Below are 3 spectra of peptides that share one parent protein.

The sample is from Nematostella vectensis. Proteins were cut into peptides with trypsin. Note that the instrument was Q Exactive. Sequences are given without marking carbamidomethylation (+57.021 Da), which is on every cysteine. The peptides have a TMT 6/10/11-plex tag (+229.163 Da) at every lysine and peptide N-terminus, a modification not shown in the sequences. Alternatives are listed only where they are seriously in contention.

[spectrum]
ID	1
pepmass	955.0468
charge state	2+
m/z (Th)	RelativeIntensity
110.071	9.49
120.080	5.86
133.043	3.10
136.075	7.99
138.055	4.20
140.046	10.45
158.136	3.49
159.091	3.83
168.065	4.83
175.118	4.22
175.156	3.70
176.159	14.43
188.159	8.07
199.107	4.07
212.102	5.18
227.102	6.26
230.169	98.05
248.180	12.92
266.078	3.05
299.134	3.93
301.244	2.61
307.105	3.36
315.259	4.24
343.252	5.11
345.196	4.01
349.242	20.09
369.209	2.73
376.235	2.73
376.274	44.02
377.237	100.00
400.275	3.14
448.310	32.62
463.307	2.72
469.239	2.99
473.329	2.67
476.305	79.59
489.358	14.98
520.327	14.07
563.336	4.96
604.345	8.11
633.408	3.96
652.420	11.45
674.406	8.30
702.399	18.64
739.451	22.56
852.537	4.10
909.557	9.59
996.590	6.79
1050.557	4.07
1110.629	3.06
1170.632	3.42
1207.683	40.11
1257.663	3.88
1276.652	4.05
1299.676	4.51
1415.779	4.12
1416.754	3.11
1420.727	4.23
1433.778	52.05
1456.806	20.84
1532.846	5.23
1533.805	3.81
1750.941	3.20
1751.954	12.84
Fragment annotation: 120.080 is imm F, 136.075 is imm Y, 199.107 is int(PE-CO), 212.102 is int(PN), 227.102 is int(PE), 230.169 is whole tag, 299.134 is int(PNS), 349.242 is a1, 376.274 is y1, 377.237 is b1, 448.310 is a2, 469.239 is int(PNSGL), 476.305 is b2, 489.358 is y2, 604.345 is y9 2+, 652.420 is y3, 674.406 is a4, 702.399 is b4, 739.451 is y4, 852.537 is y5, 909.557 is y6, 996.590 is y7, 1110.629 is y8, 1170.632 is b9, 1207.683 is y9, 1257.663 is b10, 1415.779 is y11-H2O, 1416.754 is y11-NH3, 1420.727 is b11, 1433.778 is y11, 1532.846 is y12, 1533.805 is b12
Leading candidate: FVPEPNSGLSYIK
Certainty: 99%

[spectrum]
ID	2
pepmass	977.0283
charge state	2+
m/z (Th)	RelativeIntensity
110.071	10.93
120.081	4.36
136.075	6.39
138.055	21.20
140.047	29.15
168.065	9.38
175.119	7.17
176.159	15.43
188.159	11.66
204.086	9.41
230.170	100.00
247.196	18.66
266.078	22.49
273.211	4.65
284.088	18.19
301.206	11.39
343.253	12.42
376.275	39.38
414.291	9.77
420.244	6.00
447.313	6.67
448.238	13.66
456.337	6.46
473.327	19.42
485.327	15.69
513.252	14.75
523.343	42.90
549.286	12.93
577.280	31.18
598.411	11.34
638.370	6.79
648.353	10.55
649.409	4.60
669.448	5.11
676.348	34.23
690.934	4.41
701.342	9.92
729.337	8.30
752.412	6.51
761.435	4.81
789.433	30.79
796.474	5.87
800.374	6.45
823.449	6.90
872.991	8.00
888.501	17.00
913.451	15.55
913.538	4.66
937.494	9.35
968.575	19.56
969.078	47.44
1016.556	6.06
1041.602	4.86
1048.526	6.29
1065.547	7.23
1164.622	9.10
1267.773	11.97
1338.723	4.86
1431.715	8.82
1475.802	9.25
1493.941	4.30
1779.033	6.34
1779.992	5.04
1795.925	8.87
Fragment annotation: 120.081 is imm F, 230.170 is whole tag, 376.275 is y1, 420.244 is a1, 448.238 is b1, 523.343 is y2, 549.286 is a2, 577.280 is b2, 638.370 is y3, 648.353 is a3, 676.348 is b3, 752.412 is y4, 761.435 is a4, 789.433 is b4, 823.449 is y5, 888.501 is b5, 937.494 is y6, 1016.556 is b6, 1048.526 is y7-NH3, 1065.547 is y7, 1164.622 is y8
Leading candidate: W[Dioxidation]EVIVQNANDFK
Certainty: 90%

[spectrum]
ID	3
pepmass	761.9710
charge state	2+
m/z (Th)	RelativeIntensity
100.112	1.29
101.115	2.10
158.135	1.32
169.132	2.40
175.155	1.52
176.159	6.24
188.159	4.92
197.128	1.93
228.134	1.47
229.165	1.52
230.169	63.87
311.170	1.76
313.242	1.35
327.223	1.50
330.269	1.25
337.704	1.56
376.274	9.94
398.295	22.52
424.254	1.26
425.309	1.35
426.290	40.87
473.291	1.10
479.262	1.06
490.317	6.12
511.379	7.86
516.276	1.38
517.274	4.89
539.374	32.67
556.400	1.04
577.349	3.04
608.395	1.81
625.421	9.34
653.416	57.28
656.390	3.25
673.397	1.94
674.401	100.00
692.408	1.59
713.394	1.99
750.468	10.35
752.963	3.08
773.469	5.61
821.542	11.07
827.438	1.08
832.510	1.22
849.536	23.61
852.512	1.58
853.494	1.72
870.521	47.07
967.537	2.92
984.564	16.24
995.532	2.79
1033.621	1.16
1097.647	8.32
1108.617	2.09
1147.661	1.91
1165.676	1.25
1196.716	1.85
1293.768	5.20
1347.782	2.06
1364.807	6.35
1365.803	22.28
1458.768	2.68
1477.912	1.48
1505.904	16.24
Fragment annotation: 169.132 is int(PV-CO), 197.128 is int(PV), 228.134 is int(LN), 230.169 is whole tag, 311.170 is int(NPV), 327.223 is b1, 376.274 is y1, 398.295 is a2, 424.254 is int(VLNP), 426.290 is b2, 473.291 is y2-NH3, 490.317 is y2, 511.379 is a3, 539.374 is b3, 577.349 is y3, 625.421 is a4, 653.416 is b4, 656.390 is y4-H2O, 674.401 is y4, 750.468 is b5, 752.963 is precursor-H2O 2+, 773.469 is y5, 821.542 is a6, 832.510 is b6-NH3, 849.536 is b6, 852.512 is y6-H2O, 853.494 is y6-NH3, 870.521 is y6, 967.537 is y7-NH3, 984.564 is y7, 1033.621 is b8, 1097.647 is y8, 1147.661 is b9, 1196.716 is y9
Leading candidate: PVLNPVPSNK
Certainty: 99%

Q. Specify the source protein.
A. Sodium/potassium-transporting ATPase subunit beta (NEMVEDRAFT_v1g237547, A7SVE8).

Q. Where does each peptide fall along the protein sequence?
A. WEVIVQNANDFK (14-25), PVLNPVPSNK (90-99), FVPEPNSGLSYIK (195-207).

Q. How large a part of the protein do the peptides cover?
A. Of 294 residues, they cover 35 (12%).